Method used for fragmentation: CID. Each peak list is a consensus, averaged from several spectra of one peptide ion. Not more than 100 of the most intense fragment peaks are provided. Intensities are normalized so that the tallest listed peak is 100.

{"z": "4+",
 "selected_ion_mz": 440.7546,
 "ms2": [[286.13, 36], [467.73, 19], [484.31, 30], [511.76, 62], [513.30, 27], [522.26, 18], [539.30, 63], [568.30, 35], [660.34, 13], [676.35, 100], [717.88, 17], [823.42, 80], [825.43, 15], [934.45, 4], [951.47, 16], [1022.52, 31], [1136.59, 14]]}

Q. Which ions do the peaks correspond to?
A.
ion	m/z
internal VDA	286.13
y7-NH3(2+)	467.73
y8(2+)	511.76
y4-NH3	522.26
y4	539.30
y9(2+)	568.30
y5	676.35
y12(2+)	717.88
y6	823.42
y7-NH3	934.45
y7	951.47
y8	1022.52

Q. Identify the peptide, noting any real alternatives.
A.
  LLVDAIIAQFHNIHR (0.99)

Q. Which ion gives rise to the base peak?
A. The identity of the m/z 676.35 peak is y5: the last 5 residues (HNIHR), charge 1+.